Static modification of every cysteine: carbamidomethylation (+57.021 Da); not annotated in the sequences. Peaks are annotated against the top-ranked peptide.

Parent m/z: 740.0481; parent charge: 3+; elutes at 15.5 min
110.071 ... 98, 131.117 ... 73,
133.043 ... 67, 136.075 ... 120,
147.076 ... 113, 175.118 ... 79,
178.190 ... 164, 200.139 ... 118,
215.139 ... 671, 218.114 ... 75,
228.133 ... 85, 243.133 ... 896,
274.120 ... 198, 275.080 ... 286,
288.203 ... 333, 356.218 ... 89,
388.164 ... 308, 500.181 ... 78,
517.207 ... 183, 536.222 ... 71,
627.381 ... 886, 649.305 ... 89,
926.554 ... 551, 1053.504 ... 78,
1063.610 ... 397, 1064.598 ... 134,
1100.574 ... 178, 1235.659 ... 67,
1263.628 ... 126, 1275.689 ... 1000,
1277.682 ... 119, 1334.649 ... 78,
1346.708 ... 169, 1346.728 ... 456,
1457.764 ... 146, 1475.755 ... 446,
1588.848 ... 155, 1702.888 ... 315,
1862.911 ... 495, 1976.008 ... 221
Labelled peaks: y10 1275.689, b2 243.133, y5 627.381, a2 215.139, y7 926.554, y15 1862.911, y11 1346.728, y12 1475.755, y8 1063.610, y2 288.203, y14 1702.888, int(ICN) 388.164, int(CN) 275.080, y16 1976.008, int(IC) 274.120, int(EICN) 517.207, y13 1588.848, y12-H2O 1457.764, int(NI-CO) 200.139, immonium H 110.071, b3 356.218, int(PDHWL) 649.305, int(NI) 228.133, y1 175.118, int(PDHW) 536.222, immonium C(cam) 133.043
Candidates:
- IEICNIEAPDHWLPLEIR, probability 99%
Modifications: only the fixed ones
Mass error: -1.2 ppm
Share of listed intensity explained: 85%
Backbone bonds with an ion: 12 of 17
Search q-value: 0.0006
Measured neutral mass: 2217.122 Da

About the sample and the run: enzyme=trypsin. The mass spectrometer used for acquisition was Orbitrap Fusion Lumos.